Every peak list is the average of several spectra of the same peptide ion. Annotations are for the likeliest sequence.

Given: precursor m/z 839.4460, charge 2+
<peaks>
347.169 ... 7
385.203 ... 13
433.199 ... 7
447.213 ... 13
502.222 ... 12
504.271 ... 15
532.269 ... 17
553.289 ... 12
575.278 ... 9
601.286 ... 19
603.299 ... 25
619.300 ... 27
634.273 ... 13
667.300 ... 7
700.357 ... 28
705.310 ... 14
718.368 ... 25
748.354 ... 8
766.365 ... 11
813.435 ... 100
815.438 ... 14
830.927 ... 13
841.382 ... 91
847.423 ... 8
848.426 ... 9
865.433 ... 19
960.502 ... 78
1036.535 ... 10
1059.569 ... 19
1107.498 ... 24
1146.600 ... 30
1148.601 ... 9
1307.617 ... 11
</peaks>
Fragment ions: 385.20: b4; 433.20: internal VADF; 447.21: y4; 504.27: a5; 532.27: b5; 601.29: b6-H2O; 603.30: y6; 619.30: b6; 700.36: b7-H2O; 718.37: b7; 813.44: y8; 830.93: p-NH3++; 847.42: b8-H2O; 865.43: b8; 960.50: y9; 1059.57: y10; 1146.60: y11
Sequence: VVADFSVFPIGVNEGK
Conf.: very likely
PTMs: none
Elemental formula: C78H120N18O23
Explained intensity: 64%
Cleavages seen: 7 of 15
Order taken from the database: V1-D4, P9-I10, G11-V12, N13-K16

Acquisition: The sample analysed here came from Zea mays. Spectra were acquired by CID fragmentation.